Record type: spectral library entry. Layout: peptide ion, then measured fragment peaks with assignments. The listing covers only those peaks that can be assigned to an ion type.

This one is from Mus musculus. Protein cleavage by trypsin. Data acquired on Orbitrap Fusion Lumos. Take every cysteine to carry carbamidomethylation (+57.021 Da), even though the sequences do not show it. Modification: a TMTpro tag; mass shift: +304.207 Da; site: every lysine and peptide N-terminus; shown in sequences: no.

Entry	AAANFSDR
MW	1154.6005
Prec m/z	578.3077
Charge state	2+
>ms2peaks
112.087;11 (imm. R-NH3)
120.081;37 (imm. F)
158.093;15 (y1-NH3)
175.120;100 (y1)
257.126;6 (internal AAN)
273.120;7 (y2-NH3)
290.148;4 (y2)
305.217;12 (intact tag)
348.257;6 (a1)
360.152;8 (y3-NH3)
376.254;13 (b1)
377.180;5 (y3)
404.195;4 (internal AANF)
447.294;15 (b2)
518.327;16 (b3)
524.247;7 (y4)
604.377;4 (a4)
621.268;10 (y5-NH3)
632.373;34 (b4)
638.293;5 (y5)
709.331;6 (y6)
780.366;9 (y7)
//
Chance of being right: 0.99

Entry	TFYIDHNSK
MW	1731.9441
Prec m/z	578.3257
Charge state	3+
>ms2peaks
110.072;100 (imm. H)
120.081;36 (imm. F)
136.077;26 (imm. Y)
225.099;9 (internal DH-CO)
252.112;8 (internal HN)
253.094;11 (internal DH)
305.216;21 (intact tag)
406.264;14 (b1)
451.323;24 (y1)
538.354;23 (y2)
553.329;26 (b2)
652.396;18 (y3)
688.396;13 (a3)
716.397;32 (b3)
829.480;7 (b4)
944.509;33 (b5)
//
Chance of being right: 0.99